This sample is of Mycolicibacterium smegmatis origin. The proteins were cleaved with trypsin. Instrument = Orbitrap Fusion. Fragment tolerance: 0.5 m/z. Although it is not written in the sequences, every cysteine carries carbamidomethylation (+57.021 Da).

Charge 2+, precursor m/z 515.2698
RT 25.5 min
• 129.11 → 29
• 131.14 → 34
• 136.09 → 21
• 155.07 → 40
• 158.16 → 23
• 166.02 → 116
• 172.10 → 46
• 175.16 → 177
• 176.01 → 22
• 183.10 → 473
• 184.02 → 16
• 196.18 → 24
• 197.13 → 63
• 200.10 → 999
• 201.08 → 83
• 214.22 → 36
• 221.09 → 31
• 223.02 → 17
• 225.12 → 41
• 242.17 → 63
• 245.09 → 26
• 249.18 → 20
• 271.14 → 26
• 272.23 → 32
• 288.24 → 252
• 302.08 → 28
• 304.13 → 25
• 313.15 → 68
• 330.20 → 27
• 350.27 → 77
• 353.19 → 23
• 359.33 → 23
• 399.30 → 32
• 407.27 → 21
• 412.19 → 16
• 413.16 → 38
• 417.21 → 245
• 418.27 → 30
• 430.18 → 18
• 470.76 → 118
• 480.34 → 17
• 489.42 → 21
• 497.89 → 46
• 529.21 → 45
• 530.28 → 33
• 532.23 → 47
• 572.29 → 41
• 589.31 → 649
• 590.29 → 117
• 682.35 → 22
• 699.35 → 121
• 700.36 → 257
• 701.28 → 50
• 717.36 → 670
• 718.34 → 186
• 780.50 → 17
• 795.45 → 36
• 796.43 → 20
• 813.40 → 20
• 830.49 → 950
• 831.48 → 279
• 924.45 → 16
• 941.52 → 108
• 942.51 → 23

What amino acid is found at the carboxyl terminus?
Arginine [R].

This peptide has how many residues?
Length: 9 residues.

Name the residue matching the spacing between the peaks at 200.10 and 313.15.
The gap equals 113.05 and corresponds to leucine or isoleucine (L/I), which has a residue mass of 113.08.

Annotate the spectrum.
y1+ +R = 175.16, y2+ +I = 288.24, y3+ +E = 417.21, y4+ +D = 532.23, y5+ +G = 589.31, y6+ +Q = 717.36, y6++ = 359.33, y7+ +I = 830.49, b2+ +AQ = 200.10, b3+ +I = 313.15, y1-NH3+ = 158.16, y2-NH3+ = 271.14, y3-H2O+ = 399.30, y5-NH3+ = 572.29, y6-H2O+ = 699.35, y6-NH3+ = 700.36, y7-NH3+ = 813.40, y8-NH3+ = 941.52, y8-H2O++ = 470.76, b2-NH3+ = 183.10, b5-H2O+ = 480.34, a2+ = 172.10, y3+ 13C = 418.27, y5+ 13C = 590.29, y6-NH3+ 13C = 701.28, y6+ 13C = 718.34, y7+ 13C = 831.48, y8-NH3+ 13C = 942.51

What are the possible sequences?
  AQIQGDEIR 0.99

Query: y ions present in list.
y1, y2, y3, y4, y5, y6 and y7.

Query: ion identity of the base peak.
mz=200.10; ion=b2+; description=the first 2 residues (AQ), charge 1+

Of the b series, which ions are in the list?
b2 and b3.